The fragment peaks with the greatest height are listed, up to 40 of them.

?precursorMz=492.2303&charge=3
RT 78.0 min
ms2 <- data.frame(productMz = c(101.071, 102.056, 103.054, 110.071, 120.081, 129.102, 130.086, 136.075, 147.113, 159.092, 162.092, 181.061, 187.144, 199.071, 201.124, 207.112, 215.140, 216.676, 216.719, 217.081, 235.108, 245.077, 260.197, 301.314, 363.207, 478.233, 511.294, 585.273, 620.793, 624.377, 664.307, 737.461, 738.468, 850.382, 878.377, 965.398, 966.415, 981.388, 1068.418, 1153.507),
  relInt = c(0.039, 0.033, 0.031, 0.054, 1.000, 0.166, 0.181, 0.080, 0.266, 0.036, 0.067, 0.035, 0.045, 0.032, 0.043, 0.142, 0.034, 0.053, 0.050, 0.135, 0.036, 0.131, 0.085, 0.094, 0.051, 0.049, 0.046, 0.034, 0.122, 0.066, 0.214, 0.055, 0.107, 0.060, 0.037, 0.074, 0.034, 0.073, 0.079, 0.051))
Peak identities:
- 120.081: imm F
- 129.102: y1-H2O
- 130.086: y1-NH3
- 147.113: y1
- 159.092: imm W
- 207.112: a2
- 235.108: b2
- 260.197: y2
- 363.207: y3
- 478.233: y4
- 585.273: y9++
- 620.793: y10++
- 664.307: y11++
Call: FSASRFWDDCIK (high, 99%)
Modified residues: none | Formula: C67H95N17O19S | Theoretical neutral mass: 1473.6711 Da | Precursor mass error: -1.4 ppm | Intensity explained: 59% | From protein: Long-chain fatty acid transport protein 4 (Slc27a4, Q91VE0) | Neutral mass: 1473.669 Da | Residues whose order the peaks leave open: S4-D8

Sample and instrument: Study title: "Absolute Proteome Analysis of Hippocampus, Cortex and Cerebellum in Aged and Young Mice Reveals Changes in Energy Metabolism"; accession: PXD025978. The sample derives from Mus musculus. Label-free total protein approach proteomics comparing young (1 month) and aged (22 month) mouse brains. Hippocampus, frontal cortex and cerebellum from five animals per age group were analysed to assess age-related changes in energy metabolism and neurotransmission proteins. The sample: strain: C57BL/10J; extract: SDS lysate, MED FASP LysC and trypsin digest. The protease here was trypsin. Acquired on Q Exactive HF with HCD.